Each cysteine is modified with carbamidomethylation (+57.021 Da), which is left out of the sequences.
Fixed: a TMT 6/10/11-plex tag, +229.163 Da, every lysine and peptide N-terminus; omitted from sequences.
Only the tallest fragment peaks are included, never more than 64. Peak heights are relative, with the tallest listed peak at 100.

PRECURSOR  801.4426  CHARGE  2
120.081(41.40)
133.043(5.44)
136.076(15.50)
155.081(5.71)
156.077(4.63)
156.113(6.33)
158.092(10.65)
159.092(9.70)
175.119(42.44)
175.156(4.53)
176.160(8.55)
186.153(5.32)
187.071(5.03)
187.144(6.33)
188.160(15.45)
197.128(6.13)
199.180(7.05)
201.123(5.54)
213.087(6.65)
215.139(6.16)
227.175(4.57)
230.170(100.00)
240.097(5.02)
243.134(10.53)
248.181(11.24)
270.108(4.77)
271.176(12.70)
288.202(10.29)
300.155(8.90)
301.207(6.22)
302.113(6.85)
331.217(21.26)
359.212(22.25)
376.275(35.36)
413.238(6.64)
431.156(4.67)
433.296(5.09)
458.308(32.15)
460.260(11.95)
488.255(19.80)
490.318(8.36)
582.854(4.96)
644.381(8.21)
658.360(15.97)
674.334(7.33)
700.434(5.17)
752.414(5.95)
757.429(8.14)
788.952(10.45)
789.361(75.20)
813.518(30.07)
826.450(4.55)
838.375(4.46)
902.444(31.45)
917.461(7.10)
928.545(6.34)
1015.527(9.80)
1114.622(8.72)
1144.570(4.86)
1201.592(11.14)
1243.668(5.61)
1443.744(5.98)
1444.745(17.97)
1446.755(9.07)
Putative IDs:
* EEWDIIEGLIR, 99%
Modifications: only the fixed ones; Molecular formula: C70[13C]4H117N16[15N]O22; Error: +2.7 ppm; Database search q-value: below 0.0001; Taxon: Mus musculus; Neutral mass: 1600.871 Da; Residues whose order the peaks leave open: none
Assignments:
120.081(41.40) <?>
133.043(5.44) <?>
136.076(15.50) <?>
155.081(5.71) <?>
156.077(4.63) <?>
156.113(6.33) <?>
158.092(10.65) <y1-NH3>
159.092(9.70) <Imm-W>
175.119(42.44) <y1>
175.156(4.53) <?>
176.160(8.55) <?>
186.153(5.32) <?>
187.071(5.03) <internal EG>
187.144(6.33) <?>
188.160(15.45) <?>
197.128(6.13) <?>
199.180(7.05) <internal II-CO>
201.123(5.54) <?>
213.087(6.65) <?>
215.139(6.16) <internal IE-CO>
227.175(4.57) <internal II>
230.170(100.00) <intact tag>
240.097(5.02) <?>
243.134(10.53) <internal IE>
248.181(11.24) <?>
270.108(4.77) <?>
271.176(12.70) <y2-NH3>
288.202(10.29) <y2>
300.155(8.90) <internal IEG>
301.207(6.22) <?>
302.113(6.85) <internal WD>
331.217(21.26) <a1>
359.212(22.25) <b1>
376.275(35.36) <?>
413.238(6.64) <internal IIEG>
431.156(4.67) <internal EWD>
433.296(5.09) <?>
458.308(32.15) <y4>
460.260(11.95) <a2>
488.255(19.80) <b2>
490.318(8.36) <?>
582.854(4.96) <?>
644.381(8.21) <?>
658.360(15.97) <?>
674.334(7.33) <b3>
700.434(5.17) <y6>
752.414(5.95) <?>
757.429(8.14) <?>
788.952(10.45) <?>
789.361(75.20) <b4>
813.518(30.07) <y7>
826.450(4.55) <?>
838.375(4.46) <?>
902.444(31.45) <b5>
917.461(7.10) <?>
928.545(6.34) <y8>
1015.527(9.80) <b6>
1114.622(8.72) <y9>
1144.570(4.86) <b7>
1201.592(11.14) <b8>
1243.668(5.61) <y10>
1443.744(5.98) <?>
1444.745(17.97) <?>
1446.755(9.07) <?>

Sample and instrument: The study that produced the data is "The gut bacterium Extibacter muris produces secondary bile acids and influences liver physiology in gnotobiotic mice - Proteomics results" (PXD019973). The sample originates from Mus musculus. Mice were colonized from birth with the minimal microbiota Oligo-MM with or without Extibacter muris and fed a low-fat or high-fat diet for eight weeks. Liver proteomes were measured by TMT-labelled untargeted proteomics to assess the effect of E. muris colonization. The sample: material: liver. The protein sample was treated with trypsin for digestion. Instrument used: Q Exactive HF.